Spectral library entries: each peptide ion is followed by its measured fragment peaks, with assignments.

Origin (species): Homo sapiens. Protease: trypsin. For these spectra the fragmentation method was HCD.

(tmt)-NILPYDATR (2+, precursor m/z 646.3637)
110.071 20
112.087 14 imm R-NH3
115.086 13
116.070 10
120.081 8
136.076 14 imm Y
158.092 28 y1-NH3
159.091 8
175.087 45
175.119 82 y1
176.160 7
186.153 8
188.160 9
230.170 87 cleaved tag
233.128 9
248.180 16
255.145 32
259.140 16 y2-NH3
272.171 21
316.219 12 a1
331.218 10
344.213 72 b1
347.103 10
347.204 97 y3
359.213 10
376.150 33 internal PYD
376.276 17
429.302 40 a2
445.203 6 y4-NH3
447.187 11 internal PYDA
456.313 7
457.297 78 b2
462.230 6 y4
489.360 6
519.241 7
526.320 8
527.331 8
529.337 6
530.278 7
531.366 18
542.387 7 a3
570.381 91 b3
587.330 42
597.332 9
606.338 6
637.850 6 parent-NH3++
705.309 100
717.322 7
722.346 45 y6
790.394 8
818.393 39
835.431 27 y7
933.425 12
945.525 41 b6
948.517 17 y8
1016.562 7 b7
1020.465 8
1062.566 16
1133.603 19
1134.475 10
1134.621 46
1135.601 13
1136.624 32
1137.613 31
Est. probability: 0.99

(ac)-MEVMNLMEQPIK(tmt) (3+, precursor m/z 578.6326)
120.081 9
136.076 22
143.118 4
146.064 39 a1
147.076 4
155.118 4
169.134 6
174.058 40 b1
183.113 9
183.150 13
200.140 13 internal NL-CO
201.124 9 internal EV-CO
203.122 4 internal VM-CO
217.137 6
227.914 10
228.135 10 internal NL
229.119 7 internal EV
230.170 26 cleaved tag
231.116 5 internal VM
233.096 4 internal ME-CO
240.098 7 internal EQ-H2O
246.091 36 internal MN
248.181 4
258.109 5 internal EQ
261.091 6 internal ME
293.710 8 y3++
296.125 4
303.101 42 b2
313.175 7
314.154 4
342.149 6
345.159 10 internal VMN
348.735 4
353.182 6
359.176 20 internal MNL
374.174 6 a3
376.276 77 y1
384.214 5
397.191 5
402.169 22 b3
433.297 6
447.314 8
463.310 4
489.360 30 y2
533.209 4 b4
538.827 5
547.292 4
560.397 6
569.275 4
584.399 7
586.413 100 y3
651.387 5
674.440 4
696.463 4 y4-H2O
697.446 17 y4-NH3
714.475 5 y4
715.438 7
746.381 4
747.391 6
760.334 5 b6
808.481 6
826.489 4 y5-NH3
843.514 11 y5
974.560 4 y6
Est. probability: 0.99

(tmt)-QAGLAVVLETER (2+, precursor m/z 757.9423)
110.071 10
112.087 9 imm R-NH3
120.081 23
136.076 30
158.092 13 y1-NH3
159.092 7
173.150 7
175.119 80 y1
175.156 6
176.160 7
177.102 8
186.153 7
188.160 7
203.103 6 internal ET-CO
213.087 8 internal ET-H2O
230.170 90 cleaved tag
231.098 7 internal ET
242.150 8 internal AGL
247.197 8
269.124 7
304.162 8 y2
330.234 29 a1
331.218 7
335.708 9
345.198 13
358.229 57 b1
359.214 7
376.276 9
385.243 13
388.183 8 y3-NH3
401.271 9 a2
405.209 25 y3
429.266 19 b2
430.287 6
486.288 25 b3
571.375 11 a4
573.333 8
599.372 31 b4
647.337 9 y5
670.409 66 b5
686.392 10
735.926 8
746.400 11 y6
748.937 8 parent-H2O++
749.427 8 parent-NH3++
769.478 70 b6
845.472 10 y7
868.545 44 b7
916.512 20 y8
981.633 12 b8
1029.599 9 y9
1057.575 7
1086.618 33 y10
1110.674 9 b9
1156.679 9
1157.653 64 y11
1268.683 8
1285.713 20
1339.729 8
1340.746 11
1342.735 10
1356.751 28
1357.749 100
1359.761 56
Est. probability: 0.99

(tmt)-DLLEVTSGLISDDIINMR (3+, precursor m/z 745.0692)
120.081 15
133.061 13
136.076 16
155.082 9
171.076 5
175.119 12 y1
185.092 5
198.087 6
200.103 12
216.098 6
224.104 12
225.209 5
227.915 11
228.098 5
230.114 9
230.169 23 cleaved tag
234.109 13
242.113 29
248.181 24
271.139 6
285.157 10
287.136 5
295.139 16
301.152 5
313.151 33
318.092 5
344.158 9
345.139 7
345.199 6 b1
356.193 23
362.168 8
366.176 17
376.277 12
384.188 39
396.198 7
398.167 6
401.215 13
403.181 8 y3-NH3
406.174 14
414.222 63
415.196 11
424.184 6
431.177 6
458.283 11 b2
467.225 8
473.330 5
494.237 11
512.246 32
521.295 70
571.367 17 b3
585.302 5
595.288 10
613.294 14
620.400 100
646.369 14 y5
672.418 5 a4
700.409 33 b4
727.344 10
728.318 17
799.477 17 b5
876.422 7 y7
963.457 21 y8
1044.582 12 b8
1076.548 7 y9
Est. probability: 0.99

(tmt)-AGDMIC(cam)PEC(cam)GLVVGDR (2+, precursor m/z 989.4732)
110.071 7
112.087 7 imm R-NH3
116.070 8
133.043 10 imm C(cam)
133.603 5
136.075 6
158.092 7 y1-NH3
174.407 5
175.119 80 y1
227.102 15 internal PE
227.914 24
230.170 76 cleaved tag
273.212 23 a1
301.207 20 b1
330.141 13 y3-NH3
331.143 16 internal C(cam)GL
347.167 11 y3
353.146 5
358.228 8 b2
376.276 7
387.134 15 internal C(cam)PE
401.272 8
427.918 6
429.211 6 y4-NH3
444.156 12 internal PEC(cam)G
446.236 12 y4
447.234 8
473.256 100 b3
529.244 11
529.291 6
545.301 9 y5
576.300 8 a4
604.297 35 b4
682.997 6
689.382 12 a5
717.377 41 b5
832.999 5
849.415 15 a6
859.396 6 b6-H2O
868.977 6
875.433 15 y8
876.440 18
877.413 37 b6
944.468 6
980.971 9 parent-NH3++
1037.811 6
1084.510 9 y10-NH3
1101.538 37 y10
1102.536 39 y10 iso1
1103.509 10 b8
1261.566 12 y11
1262.565 31
1320.553 10 b10
1321.553 16 b10 iso1
1375.650 18
1406.658 7
1434.647 12
1505.685 13 y13
1506.695 58
1678.730 19
1749.773 10
1804.792 16
1820.817 20
1821.817 52
Est. probability: 0.99